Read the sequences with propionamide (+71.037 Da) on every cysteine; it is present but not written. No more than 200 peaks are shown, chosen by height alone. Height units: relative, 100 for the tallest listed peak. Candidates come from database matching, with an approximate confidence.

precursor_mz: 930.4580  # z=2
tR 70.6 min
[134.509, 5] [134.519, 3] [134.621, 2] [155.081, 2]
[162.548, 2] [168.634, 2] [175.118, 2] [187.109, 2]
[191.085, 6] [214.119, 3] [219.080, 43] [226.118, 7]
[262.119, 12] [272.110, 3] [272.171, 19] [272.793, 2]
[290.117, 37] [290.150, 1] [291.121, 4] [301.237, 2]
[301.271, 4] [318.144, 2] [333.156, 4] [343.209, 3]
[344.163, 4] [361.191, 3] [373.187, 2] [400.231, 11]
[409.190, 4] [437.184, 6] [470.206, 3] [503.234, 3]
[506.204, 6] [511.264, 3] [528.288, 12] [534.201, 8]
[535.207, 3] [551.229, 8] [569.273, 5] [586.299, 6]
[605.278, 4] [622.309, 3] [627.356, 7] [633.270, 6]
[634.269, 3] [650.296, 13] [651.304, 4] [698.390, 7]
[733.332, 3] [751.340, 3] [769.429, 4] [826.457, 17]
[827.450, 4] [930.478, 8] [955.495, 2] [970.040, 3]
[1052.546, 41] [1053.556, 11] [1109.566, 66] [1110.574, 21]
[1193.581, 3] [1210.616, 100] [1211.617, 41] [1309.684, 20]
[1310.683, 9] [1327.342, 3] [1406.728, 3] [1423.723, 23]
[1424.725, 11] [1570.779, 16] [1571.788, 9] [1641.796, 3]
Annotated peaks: 175.118: y(1), 272.171: y(2), 343.209: y(3), 400.231: y(4), 528.288: y(5), 627.356: y(6), 698.390: y(7), 769.429: y(8), 826.457: y(9), 955.495: y(10), 1052.546: y(11), 1109.566: y(12), 1210.616: y(13), 1309.684: y(14), 1423.723: y(15), 1570.779: y(16), 219.080: b(2), 290.117: b(3), 437.184: b(4), 551.229: b(5), 650.296: b(6), 751.340: b(7), 511.264: y(5)-NH3, 1193.581: y(13)-NH3, 155.081: b(2)-CH4SO, 226.118: b(3)-CH4SO, 272.110: b(3)-H2O, 373.187: b(4)-CH4SO, 534.201: b(5)-NH3, 586.299: b(6)-CH4SO, 633.270: b(6)-NH3, 733.332: b(7)-H2O, 191.085: a(2), 262.119: a(3), 409.190: a(4), 214.119: internal NV, 290.150: internal AAF, 333.156: internal AFN, 291.121: b(3) isotope, 535.207: b(5)-NH3 isotope, 634.269: b(6)-NH3 isotope, 651.304: b(6) isotope, 1053.556: y(11) isotope, 1110.574: y(12) isotope, 1211.617: y(13) isotope, 1310.683: y(14) isotope, 1424.725: y(15) isotope, 1571.788: y(16) isotope
Leading candidate: M[Oxidation]AAFNVTGPEGAAVQGAPR (99%)
PTMs: oxidation on M1 | Formula: C79H126N24O26S | Calculated monoisotopic mass: 1858.8996 Da | From protein: CSD domain-containing protein (PANT1444_LOCUS17702, A0A7S0HXI1) | Observed mass: 1858.901 Da

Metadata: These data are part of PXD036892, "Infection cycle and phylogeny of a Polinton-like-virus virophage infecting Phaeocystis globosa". Enzyme used for proteolysis: trypsin. The fragmentation method was HCD.